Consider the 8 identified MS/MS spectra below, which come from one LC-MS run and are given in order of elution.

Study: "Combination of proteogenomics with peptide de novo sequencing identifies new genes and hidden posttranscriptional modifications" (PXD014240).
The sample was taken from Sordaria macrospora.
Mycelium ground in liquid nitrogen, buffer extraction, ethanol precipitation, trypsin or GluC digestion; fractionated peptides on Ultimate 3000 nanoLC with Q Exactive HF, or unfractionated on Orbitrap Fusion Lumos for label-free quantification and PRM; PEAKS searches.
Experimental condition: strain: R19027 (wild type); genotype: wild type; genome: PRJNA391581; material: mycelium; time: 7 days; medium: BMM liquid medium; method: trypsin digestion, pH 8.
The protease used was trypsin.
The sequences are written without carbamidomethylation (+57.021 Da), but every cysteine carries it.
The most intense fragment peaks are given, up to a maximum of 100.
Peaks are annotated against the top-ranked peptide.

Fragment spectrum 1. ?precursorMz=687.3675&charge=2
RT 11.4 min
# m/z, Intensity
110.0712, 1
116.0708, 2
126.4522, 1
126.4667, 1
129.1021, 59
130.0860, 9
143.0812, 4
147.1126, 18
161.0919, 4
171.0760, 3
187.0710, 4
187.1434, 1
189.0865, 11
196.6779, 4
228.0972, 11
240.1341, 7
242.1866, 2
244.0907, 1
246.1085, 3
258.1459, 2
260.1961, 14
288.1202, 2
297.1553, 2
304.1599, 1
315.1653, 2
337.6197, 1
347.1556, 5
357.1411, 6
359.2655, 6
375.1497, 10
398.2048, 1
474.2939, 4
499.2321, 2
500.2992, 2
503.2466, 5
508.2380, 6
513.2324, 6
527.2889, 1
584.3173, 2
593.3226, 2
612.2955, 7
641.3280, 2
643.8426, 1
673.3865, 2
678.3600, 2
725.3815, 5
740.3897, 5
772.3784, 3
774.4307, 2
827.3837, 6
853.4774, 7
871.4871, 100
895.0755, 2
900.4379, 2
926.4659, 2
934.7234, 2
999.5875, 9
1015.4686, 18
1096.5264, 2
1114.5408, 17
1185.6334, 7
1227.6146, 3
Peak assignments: {"147.1126": "y1 +K", "260.1961": "y2 +I", "359.2655": "y3 +V", "474.2939": "y4 +D", "673.3865": "y6 +AQ", "774.4307": "y7 +T", "871.4871": "y8 +P", "999.5875": "y9 +K", "500.2992": "y9 2+", "1185.6334": "y11 +GE", "593.3226": "y11 2+", "643.8426": "y12 2+ +T", "189.0865": "b2 +ST", "246.1085": "b3 +G", "375.1497": "b4 +E", "503.2466": "b5 +K", "772.3784": "b8 +PTA", "900.4379": "b9 +Q", "1015.4686": "b10 +D", "508.2380": "b10 2+", "1114.5408": "b11 +V", "1227.6146": "b12 +I", "129.1021": "y1-H2O", "130.0860": "y1-NH3", "242.1866": "y2-H2O", "853.4774": "y8-H2O", "584.3173": "y11-H2O 2+", "171.0760": "b2-H2O", "228.0972": "b3-H2O", "357.1411": "b4-H2O", "499.2321": "b10-H2O 2+", "1096.5264": "b11-H2O", "161.0919": "a2", "347.1556": "a4", "678.3600": "prec-H2O 2+", "187.0710": "int. GE", "240.1341": "int. EK-H2O", "244.0907": "int. QD", "258.1459": "int. EK", "288.1202": "int. TGE", "297.1553": "int. GEK-H2O", "315.1653": "int. GEK", "398.2048": "int. PTAQ", "513.2324": "int. PTAQD", "612.2955": "int. PTAQDV"}
Hits:
* STGEKPTAQDVIK: very strong, 99%

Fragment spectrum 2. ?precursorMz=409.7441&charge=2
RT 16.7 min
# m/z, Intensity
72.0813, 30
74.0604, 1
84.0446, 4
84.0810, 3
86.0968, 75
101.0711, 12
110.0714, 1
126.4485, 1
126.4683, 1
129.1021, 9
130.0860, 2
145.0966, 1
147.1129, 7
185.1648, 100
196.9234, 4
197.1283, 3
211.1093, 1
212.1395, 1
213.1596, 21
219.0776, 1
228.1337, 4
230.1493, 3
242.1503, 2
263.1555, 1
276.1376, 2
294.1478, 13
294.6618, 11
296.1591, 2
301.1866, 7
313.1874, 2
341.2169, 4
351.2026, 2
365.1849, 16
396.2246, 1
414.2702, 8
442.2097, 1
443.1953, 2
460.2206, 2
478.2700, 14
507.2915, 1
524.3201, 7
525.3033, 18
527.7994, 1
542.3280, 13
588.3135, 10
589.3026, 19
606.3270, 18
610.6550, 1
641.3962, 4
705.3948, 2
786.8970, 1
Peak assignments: {"147.1129": "y1 +K", "294.1478": "y2 +M[Oxidation]", "365.1849": "y3 +A", "478.2700": "y4 +L", "606.3270": "y5 +Q", "705.3948": "y6 +V", "213.1596": "b2 +LV", "341.2169": "b3 +Q", "129.1021": "y1-H2O", "130.0860": "y1-NH3", "230.1493": "y2-CH4SO", "276.1376": "y2-H2O", "301.1866": "y3-CH4SO", "414.2702": "y4-CH4SO", "542.3280": "y5-CH4SO", "589.3026": "y5-NH3", "641.3962": "y6-CH4SO", "185.1648": "a2", "219.0776": "int. AM[Oxidation]", "228.1337": "int. VQ", "242.1503": "int. QL", "313.1874": "int. QLA", "460.2206": "int. QLAM[Oxidation]", "72.0813": "imm(V)", "84.0446": "imm(Q-NH3)", "84.0810": "imm(K-NH3)", "86.0968": "imm(L/I)", "101.0711": "imm(Q)"}
Hits:
* LVQLAM[Oxidation]K: very strong, 99%

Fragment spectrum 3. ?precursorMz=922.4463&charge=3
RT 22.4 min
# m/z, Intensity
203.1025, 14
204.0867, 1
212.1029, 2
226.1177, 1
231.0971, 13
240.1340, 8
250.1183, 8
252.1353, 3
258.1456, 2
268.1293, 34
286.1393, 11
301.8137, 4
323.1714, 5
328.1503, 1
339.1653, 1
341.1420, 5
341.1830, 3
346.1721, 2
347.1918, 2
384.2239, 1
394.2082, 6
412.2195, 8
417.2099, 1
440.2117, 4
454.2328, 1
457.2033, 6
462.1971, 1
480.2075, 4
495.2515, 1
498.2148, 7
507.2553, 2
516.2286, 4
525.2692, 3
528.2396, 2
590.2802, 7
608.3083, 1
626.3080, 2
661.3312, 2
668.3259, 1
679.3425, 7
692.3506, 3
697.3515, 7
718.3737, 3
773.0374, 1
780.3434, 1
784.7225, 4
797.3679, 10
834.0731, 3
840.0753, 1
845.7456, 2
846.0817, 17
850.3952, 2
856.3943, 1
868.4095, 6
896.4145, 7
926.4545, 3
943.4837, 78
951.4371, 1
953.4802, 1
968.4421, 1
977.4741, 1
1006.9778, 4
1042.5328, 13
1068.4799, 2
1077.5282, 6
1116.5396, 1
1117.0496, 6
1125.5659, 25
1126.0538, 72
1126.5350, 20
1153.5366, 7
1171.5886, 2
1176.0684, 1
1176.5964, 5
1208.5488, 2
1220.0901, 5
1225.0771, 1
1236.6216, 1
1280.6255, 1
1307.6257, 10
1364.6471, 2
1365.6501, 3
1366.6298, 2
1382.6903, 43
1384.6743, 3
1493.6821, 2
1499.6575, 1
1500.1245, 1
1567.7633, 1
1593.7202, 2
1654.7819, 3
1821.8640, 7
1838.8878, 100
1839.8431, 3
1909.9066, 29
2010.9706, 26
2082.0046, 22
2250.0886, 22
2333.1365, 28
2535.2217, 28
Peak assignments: {"347.1918": "y3 +AEK", "590.2802": "y5 +NE", "718.3737": "y6 +K", "943.4837": "y8 +PQ", "1171.5886": "y10 +EV", "1382.6903": "y12 +PN", "1567.7633": "y14 +GQ", "1654.7819": "y15 +S", "1838.8878": "y17 +PS", "1909.9066": "y18 +A", "2010.9706": "y19 +T", "2082.0046": "y20 +A", "2250.0886": "y22 +PA", "1125.5659": "y22 2+", "1176.0684": "y23 2+ +T", "2535.2217": "y25 +PS", "845.7456": "y25 3+", "231.0971": "b2 +TE", "328.1503": "b3 +P", "516.2286": "b5 +ST", "856.3943": "b9", "258.1456": "y2-H2O", "926.4545": "y8-NH3", "1821.8640": "y17-NH3", "1116.5396": "y22-H2O 2+", "1117.0496": "y22-NH3 2+", "2333.1365": "y23-H2O", "498.2148": "b5-H2O", "1366.6298": "b15-NH3", "203.1025": "a2", "212.1029": "int. PN", "226.1177": "int. QP", "240.1340": "int. PAA", "268.1293": "int. PST-H2O", "286.1393": "int. PST", "341.1420": "int. PNE", "341.1830": "int. TPAA", "412.2195": "int. PAATA", "440.2117": "int. PNEV", "457.2033": "int. PSSGQ", "525.2692": "int. PSTPAA"}
Hits:
* TEPSTPAATAPSSGQPNEVPQKNEAEK: very strong, 99%

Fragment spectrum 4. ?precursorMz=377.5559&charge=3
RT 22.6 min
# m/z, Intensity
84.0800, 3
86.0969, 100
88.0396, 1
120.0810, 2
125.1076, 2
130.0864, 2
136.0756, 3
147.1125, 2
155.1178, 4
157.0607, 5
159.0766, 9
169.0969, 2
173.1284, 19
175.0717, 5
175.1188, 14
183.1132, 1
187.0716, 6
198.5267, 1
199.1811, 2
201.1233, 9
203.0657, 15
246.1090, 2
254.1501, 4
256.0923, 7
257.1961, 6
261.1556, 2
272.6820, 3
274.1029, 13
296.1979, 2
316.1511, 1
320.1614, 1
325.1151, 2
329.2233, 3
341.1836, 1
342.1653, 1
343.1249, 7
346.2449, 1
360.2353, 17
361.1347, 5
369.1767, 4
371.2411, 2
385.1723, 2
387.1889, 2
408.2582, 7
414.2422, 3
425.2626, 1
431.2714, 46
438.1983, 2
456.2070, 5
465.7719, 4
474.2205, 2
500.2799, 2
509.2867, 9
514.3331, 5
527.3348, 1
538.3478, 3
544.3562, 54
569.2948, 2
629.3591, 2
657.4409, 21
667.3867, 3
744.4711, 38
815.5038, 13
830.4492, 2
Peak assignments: {"175.1188": "y1 +R", "360.2353": "y3 +GK", "431.2714": "y4 +A", "544.3562": "y5 +L", "272.6820": "y5 2+", "657.4409": "y6 +L", "329.2233": "y6 2+", "744.4711": "y7 +S", "815.5038": "y8 +A", "408.2582": "y8 2+", "465.7719": "y9 2+ +D", "509.2867": "y10 2+ +S", "201.1233": "b2 +LS", "316.1511": "b3 +D", "387.1889": "b4 +A", "474.2205": "b5 +S", "414.2422": "y4-NH3", "527.3348": "y5-NH3", "500.2799": "y10-H2O 2+", "183.1132": "b2-H2O", "369.1767": "b4-H2O", "456.2070": "b5-H2O", "569.2948": "b6-H2O", "173.1284": "a2", "159.0766": "int. AS", "175.0717": "int. SD-CO", "187.0716": "int. DA", "203.0657": "int. SD", "256.0923": "int. SDA-H2O", "274.1029": "int. SDA", "361.1347": "int. SDAS", "84.0800": "imm(K-NH3)", "86.0969": "imm(L/I)", "88.0396": "imm(D)"}
Hits:
* LSDASLLAGKR: very strong, 99%
Probably co-isolated: VSNYELHIR [z=3] - y3 425.2626, y4 538.3478, y5 667.3867, y6 830.4492

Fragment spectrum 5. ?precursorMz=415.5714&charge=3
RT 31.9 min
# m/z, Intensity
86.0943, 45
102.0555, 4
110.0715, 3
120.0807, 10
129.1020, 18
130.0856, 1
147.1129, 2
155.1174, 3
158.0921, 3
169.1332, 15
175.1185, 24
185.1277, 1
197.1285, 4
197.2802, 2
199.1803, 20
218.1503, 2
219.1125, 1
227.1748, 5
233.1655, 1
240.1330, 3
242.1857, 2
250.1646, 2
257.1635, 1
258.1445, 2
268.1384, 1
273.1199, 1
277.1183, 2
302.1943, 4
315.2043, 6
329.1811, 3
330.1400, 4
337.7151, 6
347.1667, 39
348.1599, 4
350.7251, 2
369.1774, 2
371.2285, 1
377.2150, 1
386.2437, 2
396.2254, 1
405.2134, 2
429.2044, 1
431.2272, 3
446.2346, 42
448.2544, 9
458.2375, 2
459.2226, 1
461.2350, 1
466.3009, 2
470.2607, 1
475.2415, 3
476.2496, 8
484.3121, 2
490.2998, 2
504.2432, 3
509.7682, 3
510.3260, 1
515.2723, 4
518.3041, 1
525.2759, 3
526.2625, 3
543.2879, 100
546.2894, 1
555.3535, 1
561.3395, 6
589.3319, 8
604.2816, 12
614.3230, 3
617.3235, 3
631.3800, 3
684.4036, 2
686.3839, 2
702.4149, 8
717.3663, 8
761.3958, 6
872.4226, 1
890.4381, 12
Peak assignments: {"175.1185": "y1 +R", "347.1667": "y3 +GD", "446.2346": "y4 +V", "543.2879": "y5 +P", "614.3230": "y6 +A", "761.3958": "y7 +F", "890.4381": "y8 +E", "509.7682": "y9 2+ +K", "227.1748": "b2 +IL", "484.3121": "b4 +KE", "631.3800": "b5 +F", "702.4149": "b6 +A", "158.0921": "y1-NH3", "273.1199": "y2-NH3", "330.1400": "y3-NH3", "429.2044": "y4-NH3", "525.2759": "y5-H2O", "526.2625": "y5-NH3", "872.4226": "y8-H2O", "169.1332": "b3-H2O 2+", "466.3009": "b4-H2O", "684.4036": "b6-H2O", "199.1803": "a2", "197.1285": "int. PV", "219.1125": "int. FA", "240.1330": "int. KE-H2O", "242.1857": "int. LK", "258.1445": "int. KE", "277.1183": "int. EF", "369.1774": "int. PVGD", "371.2285": "int. LKE", "405.2134": "int. KEF", "476.2496": "int. KEFA", "86.0943": "imm(L/I)", "102.0555": "imm(E)", "120.0807": "imm(F)"}
Hits:
* ILKEFAPVGDR: very strong, 99%

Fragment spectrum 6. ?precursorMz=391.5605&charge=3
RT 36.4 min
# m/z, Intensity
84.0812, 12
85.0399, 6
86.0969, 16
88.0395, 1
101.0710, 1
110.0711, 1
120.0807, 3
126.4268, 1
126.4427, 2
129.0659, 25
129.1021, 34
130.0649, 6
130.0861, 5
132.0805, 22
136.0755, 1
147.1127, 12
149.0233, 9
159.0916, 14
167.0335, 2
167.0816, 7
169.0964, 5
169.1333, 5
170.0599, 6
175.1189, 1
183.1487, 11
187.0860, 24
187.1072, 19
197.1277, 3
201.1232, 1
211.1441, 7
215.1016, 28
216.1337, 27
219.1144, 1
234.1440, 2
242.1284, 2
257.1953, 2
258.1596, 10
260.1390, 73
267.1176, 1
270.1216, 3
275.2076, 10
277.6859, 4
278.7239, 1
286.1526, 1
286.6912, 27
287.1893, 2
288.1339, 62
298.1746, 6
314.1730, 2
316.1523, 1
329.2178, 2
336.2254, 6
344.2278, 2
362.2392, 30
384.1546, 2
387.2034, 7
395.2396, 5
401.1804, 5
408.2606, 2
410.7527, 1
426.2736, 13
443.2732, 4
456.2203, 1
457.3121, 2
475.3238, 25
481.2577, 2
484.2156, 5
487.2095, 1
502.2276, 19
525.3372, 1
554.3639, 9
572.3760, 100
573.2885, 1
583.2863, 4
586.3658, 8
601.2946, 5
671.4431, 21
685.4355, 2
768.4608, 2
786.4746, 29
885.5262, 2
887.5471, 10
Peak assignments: {"147.1127": "y1 +K", "275.2076": "y2 +K", "362.2392": "y3 +S", "475.3238": "y4 +L", "572.3760": "y5 +P", "286.6912": "y5 2+", "671.4431": "y6 +V", "336.2254": "y6 2+", "786.4746": "y7 +D", "443.2732": "y8 2+ +V", "288.1339": "b2 +TW", "387.2034": "b3 +V", "502.2276": "b4 +D", "601.2946": "b5 +V", "129.1021": "y1-H2O", "130.0861": "y1-NH3", "257.1953": "y2-H2O", "344.2278": "y3-H2O", "457.3121": "y4-H2O", "554.3639": "y5-H2O", "277.6859": "y5-H2O 2+", "768.4608": "y7-H2O", "270.1216": "b2-H2O", "484.2156": "b4-H2O", "583.2863": "b5-H2O", "260.1390": "a2", "169.1333": "int. VP-CO", "183.1487": "int. PL-CO", "187.1072": "int. VD-CO", "197.1277": "int. VP", "201.1232": "int. LS", "211.1441": "int. PL", "215.1016": "int. VD", "216.1337": "int. SK", "258.1596": "int. WV-CO", "286.1526": "int. WV", "298.1746": "int. PLS", "314.1730": "int. VDV", "329.2178": "int. LSK", "401.1804": "int. WVD", "426.2736": "int. PLSK", "84.0812": "imm(K-NH3)", "86.0969": "imm(L/I)", "88.0395": "imm(D)", "159.0916": "imm(W)"}
Hits:
* TWVDVPLSKK: very strong, 99%

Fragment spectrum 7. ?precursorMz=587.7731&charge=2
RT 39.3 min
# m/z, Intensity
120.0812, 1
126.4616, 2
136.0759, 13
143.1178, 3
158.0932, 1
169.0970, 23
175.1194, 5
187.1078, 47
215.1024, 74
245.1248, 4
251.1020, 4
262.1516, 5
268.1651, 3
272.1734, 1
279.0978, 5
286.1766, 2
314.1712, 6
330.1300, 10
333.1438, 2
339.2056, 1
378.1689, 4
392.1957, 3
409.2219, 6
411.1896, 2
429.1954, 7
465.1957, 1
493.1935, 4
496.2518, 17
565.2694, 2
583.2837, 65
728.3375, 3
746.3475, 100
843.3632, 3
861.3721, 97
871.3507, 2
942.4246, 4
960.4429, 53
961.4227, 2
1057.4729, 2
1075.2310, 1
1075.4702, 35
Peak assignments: {"175.1194": "y1 +R", "262.1516": "y2 +S", "409.2219": "y3 +F", "496.2518": "y4 +S", "583.2837": "y5 +S", "746.3475": "y6 +Y", "861.3721": "y7 +D", "960.4429": "y8 +V", "1075.4702": "y9 +D", "215.1024": "b2 +VD", "314.1712": "b3 +V", "429.1954": "b4 +D", "158.0932": "y1-NH3", "245.1248": "y2-NH3", "392.1957": "y3-NH3", "565.2694": "y5-H2O", "728.3375": "y6-H2O", "843.3632": "y7-H2O", "942.4246": "y8-H2O", "411.1896": "b4-H2O", "187.1078": "a2", "286.1766": "a3", "251.1020": "int. YS", "279.0978": "int. DY", "330.1300": "int. DVD", "378.1689": "int. VDY", "465.1957": "int. VDYS", "493.1935": "int. DVDY", "120.0812": "imm(F)", "136.0759": "imm(Y)"}
Hits:
* VDVDYSSFSR: very strong, 99%

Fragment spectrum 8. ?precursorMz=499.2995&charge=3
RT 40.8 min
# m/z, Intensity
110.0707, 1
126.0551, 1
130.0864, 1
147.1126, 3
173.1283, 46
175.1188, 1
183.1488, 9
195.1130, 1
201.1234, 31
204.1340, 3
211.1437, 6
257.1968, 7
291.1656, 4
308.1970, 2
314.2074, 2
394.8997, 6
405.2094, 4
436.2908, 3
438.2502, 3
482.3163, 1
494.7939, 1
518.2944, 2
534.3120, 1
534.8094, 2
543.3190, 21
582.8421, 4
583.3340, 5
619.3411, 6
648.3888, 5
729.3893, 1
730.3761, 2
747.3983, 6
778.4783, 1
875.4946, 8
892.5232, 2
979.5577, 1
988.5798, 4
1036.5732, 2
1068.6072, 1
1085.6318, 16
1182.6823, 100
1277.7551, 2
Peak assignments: {"147.1126": "y1 +K", "204.1340": "y2 +G", "291.1656": "y3 +S", "405.2094": "y4 +N", "518.2944": "y5 +I", "619.3411": "y6 +T", "747.3983": "y7 +Q", "875.4946": "y8 +K", "438.2502": "y8 2+", "988.5798": "y9 +L", "494.7939": "y9 2+", "1085.6318": "y10 +P", "543.3190": "y10 2+", "1182.6823": "y11 +P", "394.8997": "y11 3+", "648.3888": "y12 2+ +L", "201.1234": "b2 +SL", "314.2074": "b3 +L", "130.0864": "y1-NH3", "729.3893": "y7-H2O", "730.3761": "y7-NH3", "1068.6072": "y10-NH3", "534.3120": "y10-H2O 2+", "534.8094": "y10-NH3 2+", "582.8421": "y11-H2O 2+", "583.3340": "y11-NH3 2+", "1277.7551": "y12-H2O", "173.1283": "a2", "183.1488": "int. LP-CO", "195.1130": "int. PP", "211.1437": "int. LP", "308.1970": "int. LPP", "436.2908": "int. PPLK"}
Hits:
* SLLPPLKQTINSGK: very strong, 99%